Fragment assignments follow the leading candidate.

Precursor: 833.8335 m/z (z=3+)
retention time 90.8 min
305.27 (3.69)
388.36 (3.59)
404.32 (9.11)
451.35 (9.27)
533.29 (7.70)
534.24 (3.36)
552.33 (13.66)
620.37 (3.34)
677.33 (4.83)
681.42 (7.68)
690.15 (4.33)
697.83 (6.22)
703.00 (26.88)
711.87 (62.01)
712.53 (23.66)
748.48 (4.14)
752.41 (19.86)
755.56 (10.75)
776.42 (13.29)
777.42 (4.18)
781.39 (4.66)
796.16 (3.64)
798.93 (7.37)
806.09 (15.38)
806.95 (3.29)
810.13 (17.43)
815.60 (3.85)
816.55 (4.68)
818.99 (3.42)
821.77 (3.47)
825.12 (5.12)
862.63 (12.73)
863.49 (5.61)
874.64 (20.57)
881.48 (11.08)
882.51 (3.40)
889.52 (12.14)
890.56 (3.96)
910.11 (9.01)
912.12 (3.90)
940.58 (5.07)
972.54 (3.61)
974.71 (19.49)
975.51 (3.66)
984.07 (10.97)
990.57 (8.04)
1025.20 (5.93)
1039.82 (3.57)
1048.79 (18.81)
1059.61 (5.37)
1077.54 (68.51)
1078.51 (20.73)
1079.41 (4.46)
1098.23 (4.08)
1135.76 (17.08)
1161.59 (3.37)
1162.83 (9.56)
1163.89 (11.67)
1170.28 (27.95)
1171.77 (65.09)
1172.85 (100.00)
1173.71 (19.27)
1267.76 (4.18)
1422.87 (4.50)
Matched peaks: 451.35: y(1) +K[+304.2071], 552.33: y(2) +T, 681.42: y(3) +E, 752.41: y(4) +A, 881.48: y(5) +E, 1077.54: y(7) +PV, 755.56: y(8)++ +K[+304.2071], 806.09: y(9)++ +T, 862.63: y(10)++ +L, 912.12: y(11)++ +V, 940.58: y(12)++ +G, 984.07: y(13)++ +S, 1048.79: y(14)++ +E, 404.32: b(1) +[+304.2071]-V, 533.29: b(2) +E, 620.37: b(3) +S, 677.33: b(4) +G, 776.42: b(5) +V, 889.52: b(6) +L, 990.57: b(7) +T, 1422.87: b(8) +K[+304.2071], 711.87: b(8)++, 810.13: b(10)++ +PV, 874.64: b(11)++ +E, 910.11: b(12)++ +A, 974.71: b(13)++ +E, 1025.20: b(14)++ +T, 1059.61: y(7)-H2O, 972.54: b(7)-H2O, 703.00: b(8)-H2O++, 777.42: b(5) M+1, 882.51: y(5) M+1, 890.56: b(6) M+1, 1078.51: y(7) M+1
Hits:
1) [+304.2071]-VESGVLTK[+304.2071]PVEAETK[+304.2071] (99%)
Mods: a TMTpro tag on the N-terminus, a TMTpro tag on K8 and a TMTpro tag on K15 | Molecular formula: C93[13C]21H194N20[15N]6O34 | Share of listed intensity explained: 56% | Bond coverage: 13 of 14 | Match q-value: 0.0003 | Order not fixed by the main ion series: P9-V10

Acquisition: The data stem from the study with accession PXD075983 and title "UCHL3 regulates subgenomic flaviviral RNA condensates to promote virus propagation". The sample comes from Homo sapiens. Recorded for this sample: strain: HEK293; material: streptavidin pulldown of cell lysate; extract: biotinylated proteins (BASU proximity labelling, streptavidin enrichment); mixed conditions: ZIKV sfRNA-BoxB or control RNA motif, Zika virus or mock infection. The peptides result from digestion with trypsin. Instrument and fragmentation method: Q Exactive HF, CID. Fragment masses are of low resolution, good to about 0.5 m/z.